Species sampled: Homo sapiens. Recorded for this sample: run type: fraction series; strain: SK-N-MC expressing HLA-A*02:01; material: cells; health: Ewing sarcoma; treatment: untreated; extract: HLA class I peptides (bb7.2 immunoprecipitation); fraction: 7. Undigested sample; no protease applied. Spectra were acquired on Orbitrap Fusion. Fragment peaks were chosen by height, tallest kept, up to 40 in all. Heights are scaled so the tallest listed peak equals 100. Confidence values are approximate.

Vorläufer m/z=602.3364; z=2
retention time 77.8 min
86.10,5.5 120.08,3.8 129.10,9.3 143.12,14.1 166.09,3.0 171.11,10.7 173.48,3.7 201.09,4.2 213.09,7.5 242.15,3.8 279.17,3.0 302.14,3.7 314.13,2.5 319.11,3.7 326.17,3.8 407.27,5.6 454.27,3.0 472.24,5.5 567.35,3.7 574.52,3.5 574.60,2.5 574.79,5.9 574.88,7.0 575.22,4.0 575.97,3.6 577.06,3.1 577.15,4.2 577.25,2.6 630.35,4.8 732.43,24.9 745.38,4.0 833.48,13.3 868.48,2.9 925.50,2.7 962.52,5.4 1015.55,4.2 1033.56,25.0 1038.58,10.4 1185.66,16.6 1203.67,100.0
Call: AVAETPDIKLF, probability 99%
Share of listed intensity explained: 77% | Backbone bonds with an ion: 7 of 10 | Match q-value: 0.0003 | Protein: Small ribosomal subunit protein uS7 (RPS5, P46782) | Residues: 10-20 | Taxon: Homo sapiens | Order not fixed by the main ion series: A1-V2, P6-I8
Labelled peaks: 1203.67: precursor, 1033.56: y9, 732.43: y6, 143.12: a2, 833.48: y7, 171.11: b2, 1038.58: b10, 213.09: int PD, 407.27: y3, 472.24: b5, 86.10: imm. L/I, 962.52: y8, 201.09: int AE, 1015.55: y9-H2O, 242.15: b3, 120.08: imm. F, 326.17: int PDI, 302.14: int AET, 567.35: int PDIKL, 166.09: y1, 279.17: y2, 454.27: int PDIK, 925.50: b9, 314.13: int TPD